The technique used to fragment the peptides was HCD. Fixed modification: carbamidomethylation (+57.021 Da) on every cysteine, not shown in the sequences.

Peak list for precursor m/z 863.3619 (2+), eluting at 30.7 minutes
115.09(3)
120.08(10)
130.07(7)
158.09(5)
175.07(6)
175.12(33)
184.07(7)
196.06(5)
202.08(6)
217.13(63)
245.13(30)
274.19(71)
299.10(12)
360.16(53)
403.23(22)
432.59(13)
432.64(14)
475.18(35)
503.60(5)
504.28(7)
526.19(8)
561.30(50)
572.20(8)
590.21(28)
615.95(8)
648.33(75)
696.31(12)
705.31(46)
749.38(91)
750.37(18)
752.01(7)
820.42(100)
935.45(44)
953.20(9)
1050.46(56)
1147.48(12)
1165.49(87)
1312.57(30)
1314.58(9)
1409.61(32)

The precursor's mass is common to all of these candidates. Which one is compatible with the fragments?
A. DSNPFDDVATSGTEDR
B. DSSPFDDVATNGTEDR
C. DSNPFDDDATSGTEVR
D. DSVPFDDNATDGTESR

C, DSNPFDDDATSGTEVR. Matches among the b and y ions: 7 for A, 1 for B, 14 for C and 1 for D.

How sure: confident, 99%
Ion assignments: 120.08: immonium F | 158.09: y1-NH3 | 175.07: a2 | 175.12: y1 | 184.07: int. SN-H2O | 202.08: int. SN | 217.13: int. PF-CO | 245.13: int. PF | 274.19: y2 | 299.10: b3-H2O | 360.16: int. PFD | 403.23: y3 | 475.18: int. PFDD | 504.28: y4 | 561.30: y5 | 590.21: int. PFDDD | 648.33: y6 | 696.31: y13-H2O²⁺ | 705.31: y13²⁺ | 749.38: y7 | 820.42: y8 | 935.45: y9 | 1050.46: y10 | 1147.48: y11-H2O | 1165.49: y11 | 1312.57: y12 | 1409.61: y13